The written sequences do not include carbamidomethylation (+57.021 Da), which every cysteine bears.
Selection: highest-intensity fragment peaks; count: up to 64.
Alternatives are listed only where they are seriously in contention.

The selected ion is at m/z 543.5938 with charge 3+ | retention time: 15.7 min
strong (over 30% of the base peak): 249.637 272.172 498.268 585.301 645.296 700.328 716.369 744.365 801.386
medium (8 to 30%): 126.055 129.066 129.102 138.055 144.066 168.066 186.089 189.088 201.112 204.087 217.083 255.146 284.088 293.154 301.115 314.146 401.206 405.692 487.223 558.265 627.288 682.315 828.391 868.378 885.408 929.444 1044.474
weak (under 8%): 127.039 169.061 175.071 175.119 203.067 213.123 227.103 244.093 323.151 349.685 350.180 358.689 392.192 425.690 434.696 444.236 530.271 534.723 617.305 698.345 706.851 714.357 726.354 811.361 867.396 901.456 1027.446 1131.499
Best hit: DTNRASVGQDSPEPR - 99%
Modified residues: none | Formula: C64H105N23O27 | Protein match: Plexin domain-containing protein 2 (PLXDC2, Q6UX71) | Location: 76-90 | Organism: Homo sapiens | Neutral mass: 1627.760 Da
Explained peaks: y4 (498.268); y2 (272.172); y6 (700.328); b7 (744.365); y5 (585.301); b6 (645.296); b8 (801.386); y4^2 (249.637); a7 (716.369); y8 (885.408); internal GQ (186.089); b6-H2O (627.288); y7 (828.391); b10 (1044.474); y3^2 (201.112); b5 (558.265); internal GQD (301.115); a2 (189.088); y8-NH3 (868.378); b9 (929.444); y6-H2O (682.315); y7-H2O^2 (405.692); y2-NH3 (255.146); b2 (217.083); b6-H2O^2 (314.146); b4 (487.223); y5^2 (293.154); a6 (617.305); b6^2 (323.151); y7-NH3 (811.361); b7-H2O (726.354); y8-H2O (867.396); b11 (1131.499); y13^2 (706.851); internal QD (244.093); internal PE (227.103); internal DS (203.067); y1 (175.119); y8-NH3^2 (434.696); b8-H2O^2 (392.192); a9 (901.456); a5 (530.271); b10-NH3 (1027.446); internal DS-CO (175.071)

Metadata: Sample: Homo sapiens. Experimental condition: material: breast milk. Peptide fragmentation: HCD.